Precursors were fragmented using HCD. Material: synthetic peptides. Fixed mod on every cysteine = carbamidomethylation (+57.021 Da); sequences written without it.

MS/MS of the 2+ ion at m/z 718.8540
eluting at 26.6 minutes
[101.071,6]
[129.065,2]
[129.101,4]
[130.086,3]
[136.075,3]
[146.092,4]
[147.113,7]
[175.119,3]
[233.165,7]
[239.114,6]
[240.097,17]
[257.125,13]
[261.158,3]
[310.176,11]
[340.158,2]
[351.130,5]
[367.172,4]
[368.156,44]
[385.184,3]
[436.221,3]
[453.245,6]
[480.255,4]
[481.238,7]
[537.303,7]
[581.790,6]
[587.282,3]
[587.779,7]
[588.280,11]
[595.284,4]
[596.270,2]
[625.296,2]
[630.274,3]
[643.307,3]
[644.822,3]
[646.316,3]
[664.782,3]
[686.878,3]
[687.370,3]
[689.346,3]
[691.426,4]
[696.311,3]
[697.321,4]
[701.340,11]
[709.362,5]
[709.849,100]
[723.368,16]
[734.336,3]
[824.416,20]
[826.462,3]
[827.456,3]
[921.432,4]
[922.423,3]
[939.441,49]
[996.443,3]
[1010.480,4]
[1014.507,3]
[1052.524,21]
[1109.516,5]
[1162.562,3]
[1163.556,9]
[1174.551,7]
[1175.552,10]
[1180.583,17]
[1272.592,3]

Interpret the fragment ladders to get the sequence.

The precursor m/z of 718.8540 at charge 2+ translates to a neutral mass of 1435.693 Da.

In the y series, reading runs from the C-terminus and begins at water plus a proton (19.018):
y1 147.113: +128.095 = K
y2 310.176: +163.063 = Y
y4 537.303: +227.127 = a gap consistent with A + R, or L/I + N, or Q + V
y? 723.368: +186.065 = a gap consistent with W, or A + D, or E + G
y? 824.416: +101.048 = T
y? 939.441: +115.025 = D
y? 1052.524: +113.083 = L/I
y? 1180.583: +128.059 = Q
MH+ - last y ion: 256.12 = perhaps Q + Q

The b ladder begins at 1.007 (a proton) and is read from the N-terminus:
b2 257.125: +256.118 = perhaps Q + Q
b3 385.184: +128.059 = Q

Partial sequence: <gap 256.118>QLDT<gap 186.065><gap 227.127>YK. Each L may be isoleucine.

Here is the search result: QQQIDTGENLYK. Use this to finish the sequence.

The gap of 256.118 is QQ, calculated 256.117.
The gap of 186.065 is GE, calculated 186.064.
The gap of 227.127 is NL, calculated 227.127.
Whole peptide: calculated 1435.694 Da, measured 1435.693.

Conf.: 0.99
Fragment matches:
- 709.849: precursor-H2O++
- 939.441: y8
- 368.156: b3-NH3
- 1052.524: y9
- 824.416: y7
- 240.097: b2-NH3
- 1180.583: y10
- 723.368: y6
- 257.125: b2
- 310.176: y2
- 1163.556: y10-NH3
- 147.113: y1
- 481.238: b4-NH3
- 537.303: y4
- 581.790: y10-H2O++
- 239.114: b2-H2O
- 101.071: a1
- 1109.516: b10-H2O
- 367.172: b3-H2O
- 595.284: b5-H2O
- 697.321: b6-NH3
- 921.432: y8-H2O
- 129.101: y1-H2O
- 480.255: b4-H2O
- 385.184: b3
- 922.423: y8-NH3
- 996.443: b9-H2O
- 136.075: Y immonium
- 646.316: y11-NH3++
- 130.086: y1-NH3
- 1272.592: b11-H2O
- 596.270: b5-NH3